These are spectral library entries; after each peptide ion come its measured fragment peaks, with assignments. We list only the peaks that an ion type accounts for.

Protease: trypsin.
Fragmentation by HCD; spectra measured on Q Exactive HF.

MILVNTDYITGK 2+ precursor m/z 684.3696
104.053 21 = imm M
129.103 24 = y1-H2O
130.086 4 = y1-NH3
136.076 15 = imm Y
147.113 16 = y1
185.165 21 = int. LV-CO
187.145 16 = int. IT-CO
199.181 10 = int. IL-CO
204.135 10 = y2
213.160 6 = int. LV
215.139 10 = int. IT
216.098 3 = int. NT
217.082 3 = int. TD
217.137 100 = a2
227.175 7 = int. IL
245.132 58 = b2
305.182 18 = y3
331.126 3 = int. NTD
358.216 21 = b3
418.266 9 = y4
494.187 3 = int. NTDY
581.329 7 = y5
696.356 3 = y6
911.449 22 = y8
1010.518 14 = y9
1123.598 14 = y10
P(correct): 0.99

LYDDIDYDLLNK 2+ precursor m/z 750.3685
129.102 12 = y1-H2O
130.086 2 = y1-NH3
136.076 100 = imm Y
147.113 8 = y1
199.181 1 = int. LL-CO
200.140 1 = int. LN-CO
201.124 7 = int. DI-CO
227.175 2 = int. LL
228.134 3 = int. LN
229.118 7 = int. DI
231.061 1 = int. DD
244.129 5 = y2-NH3
249.160 73 = a2
251.104 4 = int. YD-CO
261.156 17 = y2
277.155 15 = b2
279.098 9 = int. YD
342.202 3 = int. DLL
344.145 7 = int. DDI
374.240 10 = y3
392.182 9 = b3
394.124 19 = int. YDD
459.173 2 = int. DDID
479.213 3 = a4
487.325 10 = y4
489.197 2 = b4-H2O
507.208 14 = b4
592.298 3 = a5
602.350 6 = y5
620.293 6 = b5
735.319 3 = b6
765.415 9 = y6
880.440 12 = y7
993.526 5 = y8
1108.554 6 = y9
1223.584 15 = y10
1386.639 2 = y11
P(correct): 0.99